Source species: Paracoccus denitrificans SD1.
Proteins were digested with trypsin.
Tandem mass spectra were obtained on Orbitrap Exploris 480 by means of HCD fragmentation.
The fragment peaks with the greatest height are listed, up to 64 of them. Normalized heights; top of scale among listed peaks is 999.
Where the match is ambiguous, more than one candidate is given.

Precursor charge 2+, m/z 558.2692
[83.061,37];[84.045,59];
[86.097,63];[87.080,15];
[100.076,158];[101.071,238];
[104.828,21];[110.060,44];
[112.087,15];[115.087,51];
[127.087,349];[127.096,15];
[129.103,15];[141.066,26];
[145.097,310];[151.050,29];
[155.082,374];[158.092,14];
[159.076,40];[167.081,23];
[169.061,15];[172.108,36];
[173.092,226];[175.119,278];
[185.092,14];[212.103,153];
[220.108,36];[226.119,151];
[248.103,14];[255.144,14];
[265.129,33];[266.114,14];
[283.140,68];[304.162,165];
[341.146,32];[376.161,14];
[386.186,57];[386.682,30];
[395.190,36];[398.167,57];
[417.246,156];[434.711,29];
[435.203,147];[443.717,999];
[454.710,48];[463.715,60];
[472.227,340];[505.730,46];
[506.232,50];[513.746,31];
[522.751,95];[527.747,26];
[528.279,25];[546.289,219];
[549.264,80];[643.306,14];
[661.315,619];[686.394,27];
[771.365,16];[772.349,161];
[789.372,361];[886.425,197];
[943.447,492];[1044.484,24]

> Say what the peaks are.
- imm(E-H2O), 84.045
- imm(L/I), 86.097
- imm(Q), 101.071
- imm(R-NH3), 112.087
- internal TG-H2O, 141.066
- a2, 145.097
- b2-H2O, 155.082
- y1-NH3, 158.092
- internal TG, 159.076
- b2, 173.092
- y1, 175.119
- b3-H2O, 212.103
- internal PQ, 226.119
- internal GPQ, 283.140
- y2, 304.162
- internal PQD, 341.146
- y6-H2O++, 386.186
- y6-NH3++, 386.682
- y6++, 395.190
- internal GPQD, 398.167
- y3, 417.246
- y7-H2O++, 434.711
- y7-NH3++, 435.203
- y7++, 443.717
- y8-NH3++, 463.715
- y8++, 472.227
- y9-H2O++, 513.746
- y9++, 522.751
- y4-H2O, 528.279
- y4, 546.289
- parent-H2O++, 549.264
- y5-H2O, 643.306
- y5, 661.315
- y6-H2O, 771.365
- y6-NH3, 772.349
- y6, 789.372
- y7, 886.425
- y8, 943.447

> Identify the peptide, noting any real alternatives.
1. ATGPQDEIER (0.99)

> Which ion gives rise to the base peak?
The signal at m/z 443.717 corresponds to y7++, namely the last 7 residues (PQDEIER), charge 2+.

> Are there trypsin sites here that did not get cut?
The peptide contains none.

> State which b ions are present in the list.
b2.

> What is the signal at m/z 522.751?
The ion at m/z 522.751 is y9++, corresponding to the last 9 residues (TGPQDEIER), charge 2+.